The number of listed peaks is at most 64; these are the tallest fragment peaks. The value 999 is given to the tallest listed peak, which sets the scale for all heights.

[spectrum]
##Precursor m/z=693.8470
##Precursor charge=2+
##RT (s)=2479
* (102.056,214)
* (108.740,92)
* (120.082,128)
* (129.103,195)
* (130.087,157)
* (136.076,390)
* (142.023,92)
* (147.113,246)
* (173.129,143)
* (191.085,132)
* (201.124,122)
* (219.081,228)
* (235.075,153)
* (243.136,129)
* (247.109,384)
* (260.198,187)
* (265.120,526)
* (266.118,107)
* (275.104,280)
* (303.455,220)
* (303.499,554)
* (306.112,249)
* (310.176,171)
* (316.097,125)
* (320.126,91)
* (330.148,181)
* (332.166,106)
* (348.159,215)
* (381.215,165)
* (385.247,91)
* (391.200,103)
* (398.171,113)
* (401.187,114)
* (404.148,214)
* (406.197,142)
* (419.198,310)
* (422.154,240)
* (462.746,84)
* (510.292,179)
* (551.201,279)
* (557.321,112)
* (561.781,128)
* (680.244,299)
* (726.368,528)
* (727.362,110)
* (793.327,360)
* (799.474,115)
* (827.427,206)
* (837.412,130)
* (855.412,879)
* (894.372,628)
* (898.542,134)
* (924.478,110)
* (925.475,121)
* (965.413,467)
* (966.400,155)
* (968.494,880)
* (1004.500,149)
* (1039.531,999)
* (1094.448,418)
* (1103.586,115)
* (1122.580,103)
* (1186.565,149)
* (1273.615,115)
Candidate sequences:
* LSM[+15.9949]ALESESYIK	high, 99%
Modified residues: oxidation on M3 | Chemical formula: C60H99N13O22S | Monoisotopic mass: 1385.6748 Da | Precursor error: +3.3 ppm | From protein: Serine/threonine-protein phosphatase 4 regulatory subunit 3 (flfl, Q9VFS5) | Organism: Drosophila melanogaster | Observed mass: 1385.679 Da | Stretches of unproven order: S7-E8, S9-Y10
Interpreted peaks:
m/z 102.056: E immonium
m/z 129.103: y1-H2O
m/z 130.087: y1-NH3
m/z 136.076: Y immonium
m/z 147.113: y1
m/z 173.129: a2
m/z 201.124: b2
m/z 260.198: y2
m/z 306.112: internal SM[+15.9949]A
m/z 330.148: b3-H2O
m/z 332.166: internal M[+15.9949]AL
m/z 348.159: b3
m/z 391.200: a4
m/z 401.187: b4-H2O
m/z 419.198: b4
m/z 510.292: y4
m/z 726.368: y6
m/z 837.412: y7-H2O
m/z 855.412: y7
m/z 968.494: y8
m/z 1039.531: y9
m/z 1186.565: y10
m/z 1273.615: y11

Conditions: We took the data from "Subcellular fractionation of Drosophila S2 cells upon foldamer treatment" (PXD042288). Sample origin: Drosophila melanogaster. Experimental condition: material: cultured cells; medium: Schneider's Drosophila medium; time: 48 h. The peptides come from proteins digested with trypsin. Data were collected with HCD fragmentation on Q Exactive HF.